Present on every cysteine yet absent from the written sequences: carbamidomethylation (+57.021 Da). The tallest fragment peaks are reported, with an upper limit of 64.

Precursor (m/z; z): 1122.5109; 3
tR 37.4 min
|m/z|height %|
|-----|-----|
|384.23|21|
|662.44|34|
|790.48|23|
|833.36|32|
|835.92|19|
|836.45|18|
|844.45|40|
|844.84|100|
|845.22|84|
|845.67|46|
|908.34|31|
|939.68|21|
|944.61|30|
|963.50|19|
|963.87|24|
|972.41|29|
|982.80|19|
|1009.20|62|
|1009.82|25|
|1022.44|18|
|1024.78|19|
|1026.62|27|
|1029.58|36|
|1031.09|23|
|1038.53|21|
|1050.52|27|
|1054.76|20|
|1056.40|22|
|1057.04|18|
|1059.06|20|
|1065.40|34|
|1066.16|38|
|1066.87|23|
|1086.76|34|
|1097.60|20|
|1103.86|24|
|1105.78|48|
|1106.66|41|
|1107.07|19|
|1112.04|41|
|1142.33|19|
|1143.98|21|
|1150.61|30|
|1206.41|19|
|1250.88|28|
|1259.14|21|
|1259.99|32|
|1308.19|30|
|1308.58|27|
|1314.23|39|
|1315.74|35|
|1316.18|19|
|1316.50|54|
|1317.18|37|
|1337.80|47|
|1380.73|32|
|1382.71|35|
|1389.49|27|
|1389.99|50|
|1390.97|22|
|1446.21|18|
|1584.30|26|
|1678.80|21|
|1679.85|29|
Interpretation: AETSSLFNSEQNNQQPQTHSSMEKPQFDR [fairly confident]
Mods: none
Share of listed intensity explained: 24%
Bonds covered: 9 of 28
Observed mass: 3364.511 Da
Residues the ladder does not order: A1-L6, N8-E10, P16-S21, M22-R29
Matched peaks:
y14^2: 844.84
y15^2: 908.34
y16^2: 972.41
y17^2: 1029.58
y8: 1050.52
b10: 1066.16
y18^2: 1086.76
b20-H2O^2: 1105.78
y19^2: 1150.61
b12: 1308.19
y22^2: 1315.74
y23^2: 1389.49

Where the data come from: The sample analysed here came from Arabidopsis thaliana. Sample details: strain: Col-0; material: seedlings; time: 12 days growth; extract: Strep-Tactin affinity purification of TST-AGO1 complexes. The peptides result from digestion with trypsin. Mass spectrometer: Orbitrap Fusion. Fragmentation method: CID. MS2 resolution: low (0.5 m/z tolerance).